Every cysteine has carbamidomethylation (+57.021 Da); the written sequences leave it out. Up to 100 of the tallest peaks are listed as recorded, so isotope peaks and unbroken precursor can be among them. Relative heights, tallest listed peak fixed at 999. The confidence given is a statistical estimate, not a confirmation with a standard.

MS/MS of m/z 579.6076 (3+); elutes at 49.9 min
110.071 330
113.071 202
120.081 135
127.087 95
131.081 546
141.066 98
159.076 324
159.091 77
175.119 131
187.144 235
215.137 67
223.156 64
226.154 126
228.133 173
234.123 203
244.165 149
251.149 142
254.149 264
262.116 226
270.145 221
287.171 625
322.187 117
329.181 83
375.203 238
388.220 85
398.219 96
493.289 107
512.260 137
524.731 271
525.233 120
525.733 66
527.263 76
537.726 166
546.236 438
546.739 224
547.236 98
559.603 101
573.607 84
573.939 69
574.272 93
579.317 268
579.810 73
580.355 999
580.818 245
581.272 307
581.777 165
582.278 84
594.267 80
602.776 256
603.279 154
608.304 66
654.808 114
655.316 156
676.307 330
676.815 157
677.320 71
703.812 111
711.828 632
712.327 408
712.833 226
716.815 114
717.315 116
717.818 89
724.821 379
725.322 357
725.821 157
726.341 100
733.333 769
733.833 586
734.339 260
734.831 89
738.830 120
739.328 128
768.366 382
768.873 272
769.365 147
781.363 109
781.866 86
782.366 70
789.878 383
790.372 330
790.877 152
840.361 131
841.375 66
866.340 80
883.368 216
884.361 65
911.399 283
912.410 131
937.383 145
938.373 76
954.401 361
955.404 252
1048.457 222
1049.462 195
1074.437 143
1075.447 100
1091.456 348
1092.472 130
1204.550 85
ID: GTINFLHADCDK[Carbamyl]FR
Match confidence: very likely
Monoisotopic mass: 1735.8100 Da
Error: -5.2 ppm
Matched intensity: 55%
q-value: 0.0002
Protein match: Endoplasmic reticulum resident protein 44 (ERP44, Q9BS26)
Residues: 292-305
Taxon: Homo sapiens
Order not shown by the fragments: G1-T2, D9-C10
Ion assignments: 733.333 (y11++), 733.833 (y11++ 13C), 131.081 (a2+), 546.236 (y8++), 789.878 (y12++), 724.821 (y11-NH3++), 954.401 (y7+), 725.322 (y11-NH3++ 13C), 1091.456 (y8+), 676.307 (y10++), 110.071 (immonium H), 159.076 (b2+), 254.149 (b3-H2O+), 734.339 (y11++ 13C2), 602.776 (y9++), 955.404 (y7+ 13C), 375.203 (int INF), 187.144 (int TI-CO), 262.116 (int NF), 546.739 (y8++ 13C), 883.368 (y6+), 234.123 (int NF-CO), 228.133 (int IN), 537.726 (y8-NH3++), 676.815 (y10++ 13C), 725.821 (y11-NH3++ 13C2), 603.279 (y9++ 13C), 244.165 (a3+), 937.383 (y7-NH3+), 1074.437 (y8-NH3+), 251.149 (int LH), 512.260 (int NFLH), 120.081 (immonium F), 175.119 (y1+), 322.187 (y2+), 781.363 (y12-NH3++), 493.289 (y3+), 1075.447 (y8-NH3+ 13C), 141.066 (b2-H2O+), 547.236 (y8++ 13C2), 398.219 (int FLH), 574.272 (prec-H2O+++ 13C2), 781.866 (y12-NH3++ 13C), 1204.550 (y9+), 573.607 (prec-H2O+++), 329.181 (int TIN), 594.267 (y9-NH3++), 866.340 (y6-NH3+), 677.320 (y10++ 13C2), 782.366 (y12-NH3++ 13C2), 573.939 (prec-H2O+++ 13C), 215.137 (int TI), 608.304 (y4+), 223.156 (int LH-CO)

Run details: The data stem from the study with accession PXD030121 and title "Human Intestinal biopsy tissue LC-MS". The sample was taken from Homo sapiens. Experimental condition: material: colon biopsy tissue; clinical group: severe ulcerative colitis; treatment: none (no infliximab history). Proteins were subjected to digestion with trypsin. The peptide ions were fragmented by HCD; the mass spectrometer was Orbitrap Exploris 480.